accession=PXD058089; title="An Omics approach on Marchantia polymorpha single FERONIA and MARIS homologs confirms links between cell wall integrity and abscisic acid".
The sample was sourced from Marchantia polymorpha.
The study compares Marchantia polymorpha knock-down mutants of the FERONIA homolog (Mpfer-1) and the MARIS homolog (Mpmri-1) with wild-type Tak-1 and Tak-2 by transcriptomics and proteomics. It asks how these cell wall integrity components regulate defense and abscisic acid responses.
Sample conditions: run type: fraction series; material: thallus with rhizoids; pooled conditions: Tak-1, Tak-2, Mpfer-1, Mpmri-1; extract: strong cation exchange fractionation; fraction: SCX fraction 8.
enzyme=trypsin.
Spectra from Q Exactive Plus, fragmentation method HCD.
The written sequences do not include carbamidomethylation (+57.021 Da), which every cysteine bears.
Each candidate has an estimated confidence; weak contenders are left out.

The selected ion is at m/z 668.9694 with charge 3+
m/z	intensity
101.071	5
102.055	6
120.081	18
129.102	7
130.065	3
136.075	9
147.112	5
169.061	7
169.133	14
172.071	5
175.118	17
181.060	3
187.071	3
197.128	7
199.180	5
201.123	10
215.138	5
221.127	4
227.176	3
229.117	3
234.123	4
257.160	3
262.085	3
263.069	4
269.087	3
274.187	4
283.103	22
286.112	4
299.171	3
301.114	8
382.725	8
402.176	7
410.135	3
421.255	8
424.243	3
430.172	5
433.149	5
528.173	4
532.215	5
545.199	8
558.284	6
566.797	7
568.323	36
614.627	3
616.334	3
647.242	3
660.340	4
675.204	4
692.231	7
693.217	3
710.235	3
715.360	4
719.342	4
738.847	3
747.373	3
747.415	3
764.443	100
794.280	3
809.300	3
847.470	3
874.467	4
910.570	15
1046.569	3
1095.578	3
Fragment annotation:
| m/z | ion |
|---|---|
| 175.118 | y1 +R |
| 274.187 | y2 +V |
| 421.255 | y3 +F |
| 568.323 | y4 +F |
| 764.443 | y6 +PV |
| 382.725 | y6++ |
| 187.071 | b2 +EG |
| 301.114 | b3 +N |
| 257.160 | y2-NH3 |
| 747.415 | y6-NH3 |
| 169.061 | b2-H2O |
| 283.103 | b3-H2O |
| 430.172 | b4-H2O |
| 545.199 | b5-H2O |
| 692.231 | b6-H2O |
| 693.217 | b6-NH3 |
| 102.055 | a1 |
| 169.133 | int PV-CO |
| 172.071 | int GN |
| 197.128 | int PV |
| 262.085 | int NM[Oxidation] |
| 263.069 | int DM[Oxidation] |
| 286.112 | int GNN |
| 410.135 | int FDM[Oxidation] |
| 433.149 | int GNNM[Oxidation] |
| 120.081 | F immonium |
Rank 1: EGNFDM[Oxidation]VGNNM[Oxidation]PVFFVR - confident
Theoretical neutral mass: 2003.8870 Da; Precursor error: -0.3 ppm; Explained intensity: 65%; Bond coverage: 7 of 16; Residues whose order the peaks leave open: E1-G2, F4-M11, P12-V13